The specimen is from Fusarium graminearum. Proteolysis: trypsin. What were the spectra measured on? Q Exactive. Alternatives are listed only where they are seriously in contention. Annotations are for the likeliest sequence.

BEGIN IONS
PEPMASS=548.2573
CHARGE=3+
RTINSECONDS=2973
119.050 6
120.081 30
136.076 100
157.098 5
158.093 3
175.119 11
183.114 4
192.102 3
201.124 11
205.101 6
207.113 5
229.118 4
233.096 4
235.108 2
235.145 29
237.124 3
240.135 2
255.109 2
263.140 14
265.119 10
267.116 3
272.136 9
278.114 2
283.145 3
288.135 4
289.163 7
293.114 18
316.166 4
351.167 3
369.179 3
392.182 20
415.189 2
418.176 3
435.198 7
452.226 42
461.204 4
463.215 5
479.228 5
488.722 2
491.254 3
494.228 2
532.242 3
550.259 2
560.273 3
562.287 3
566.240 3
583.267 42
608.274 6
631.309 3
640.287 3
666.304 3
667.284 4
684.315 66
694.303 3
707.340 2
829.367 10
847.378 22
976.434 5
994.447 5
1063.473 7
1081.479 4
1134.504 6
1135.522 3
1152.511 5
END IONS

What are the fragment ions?
120.081 (immonium F); 136.076 (immonium Y); 158.093 (y1-NH3); 175.119 (y1); 201.124 (int EV-CO); 205.101 (int TM-CO); 207.113 (int SF-CO); 229.118 (int EV); 233.096 (int TM); 235.108 (int SF); 235.145 (a2); 237.124 (int YT-CO); 263.140 (b2); 265.119 (int YT); 272.136 (y2-NH3); 278.114 (int YN); 289.163 (y2); 293.114 (int YE); 392.182 (b3); 415.189 (y6-H2O++); 435.198 (y3-NH3); 452.226 (y3); 488.722 (y7-H2O++); 491.254 (b4); 532.242 (y8-H2O++); 562.287 (b5); 566.240 (y4-NH3); 583.267 (y4); 631.309 (b6-H2O); 666.304 (y5-H2O); 667.284 (y5-NH3); 684.315 (y5); 829.367 (y6-H2O); 847.378 (y6); 976.434 (y7-H2O); 994.447 (y7); 1063.473 (y8-H2O); 1081.479 (y8); 1134.504 (y9-H2O); 1152.511 (y9)

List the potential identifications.
VYEVASFYTMYNR (0.99)

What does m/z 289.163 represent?
m/z 289.163 is due to y2, that is, the last 2 residues (NR), charge 1+.

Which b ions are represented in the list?
b2, b3, b4 and b5.